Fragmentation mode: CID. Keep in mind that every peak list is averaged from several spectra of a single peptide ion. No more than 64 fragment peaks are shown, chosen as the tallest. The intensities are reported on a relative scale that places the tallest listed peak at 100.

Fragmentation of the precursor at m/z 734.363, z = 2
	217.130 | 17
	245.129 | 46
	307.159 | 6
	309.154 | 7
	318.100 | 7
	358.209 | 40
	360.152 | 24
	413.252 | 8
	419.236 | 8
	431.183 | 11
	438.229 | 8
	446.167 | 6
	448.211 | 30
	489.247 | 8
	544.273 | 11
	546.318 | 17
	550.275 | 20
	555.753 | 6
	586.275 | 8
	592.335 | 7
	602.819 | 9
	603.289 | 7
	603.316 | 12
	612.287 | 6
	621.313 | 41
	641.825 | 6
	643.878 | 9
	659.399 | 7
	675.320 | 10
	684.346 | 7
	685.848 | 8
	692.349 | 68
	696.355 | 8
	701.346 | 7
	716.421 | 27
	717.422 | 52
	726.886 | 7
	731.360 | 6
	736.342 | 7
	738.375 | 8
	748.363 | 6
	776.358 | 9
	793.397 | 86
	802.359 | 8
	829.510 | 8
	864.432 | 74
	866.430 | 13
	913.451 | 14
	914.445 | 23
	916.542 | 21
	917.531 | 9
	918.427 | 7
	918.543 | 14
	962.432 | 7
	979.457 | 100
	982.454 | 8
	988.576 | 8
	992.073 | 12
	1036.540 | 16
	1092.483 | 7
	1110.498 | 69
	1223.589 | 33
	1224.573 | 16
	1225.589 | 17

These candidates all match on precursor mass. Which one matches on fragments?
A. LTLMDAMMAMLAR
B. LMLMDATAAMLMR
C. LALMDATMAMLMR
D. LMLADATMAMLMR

Select B (LMLMDATAAMLMR).

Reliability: 99%
Annotated peaks:
- 979.457: y9
- 793.397: y7
- 864.432: y8
- 1110.498: y10
- 692.349: y6
- 245.129: b2
- 621.313: y5
- 358.209: b3
- 1223.589: y11
- 360.152: internal LMD
- 550.275: y4
- 1225.589: y11 13C2
- 217.130: a2
- 1224.573: y11 13C
- 431.183: internal LMDA
- 675.320: b6
- 776.358: b7
- 586.275: b5-H2O
- 489.247: b4
- 419.236: y3
- 918.427: b9
- 603.289: y11-H2O²⁺
- 962.432: y9-NH3
- 1092.483: y10-H2O
- 748.363: a7
- 555.753: y10²⁺
- 612.287: y11²⁺